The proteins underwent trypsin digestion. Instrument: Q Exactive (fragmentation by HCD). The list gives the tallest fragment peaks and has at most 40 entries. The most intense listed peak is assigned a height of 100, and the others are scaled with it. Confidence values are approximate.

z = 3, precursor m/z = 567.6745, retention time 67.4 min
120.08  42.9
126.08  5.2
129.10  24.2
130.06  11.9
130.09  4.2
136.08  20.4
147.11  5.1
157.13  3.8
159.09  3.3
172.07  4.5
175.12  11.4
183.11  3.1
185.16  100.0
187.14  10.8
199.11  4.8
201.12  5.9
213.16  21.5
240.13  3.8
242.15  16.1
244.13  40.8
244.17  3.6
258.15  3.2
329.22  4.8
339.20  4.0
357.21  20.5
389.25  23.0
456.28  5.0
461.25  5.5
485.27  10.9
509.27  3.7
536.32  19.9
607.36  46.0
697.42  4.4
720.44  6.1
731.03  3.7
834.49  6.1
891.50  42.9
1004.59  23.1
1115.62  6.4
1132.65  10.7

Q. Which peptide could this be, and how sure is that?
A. VISGVLQLGNIAFK(+114.04)K (confident)

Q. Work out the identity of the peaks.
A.
  120.08 F immonium
  129.10 y1-H2O
  130.09 y1-NH3
  147.11 y1
  172.07 internal-GN
  183.11 internal-IS-H2O
  185.16 a2
  201.12 internal-IS
  213.16 b2
  240.13 internal-ISG-H2O
  242.15 internal-LQ
  244.13 internal-SGV
  258.15 internal-ISG
  329.22 a4
  339.20 b4-H2O
  357.21 b4
  389.25 y2
  456.28 b5
  461.25 internal-AFK(+114.04)
  536.32 y3
  607.36 y4
  697.42 b7
  720.44 y5
  834.49 y6
  891.50 y7
  1004.59 y8
  1115.62 y9-NH3
  1132.65 y9

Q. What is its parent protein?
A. Myosin-9 (Myh9, Q8VDD5), residues 342 to 356.

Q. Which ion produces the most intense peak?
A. The peak at m/z 185.16 belongs to a2, i.e. the first 2 residues (VI), charge 1+, minus CO.

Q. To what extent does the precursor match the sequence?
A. Using the theoretical m/z of 567.6734, one obtains an error of +1.9 ppm.

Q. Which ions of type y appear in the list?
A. y1, y2, y3, y4, y5, y6, y7, y8 and y9.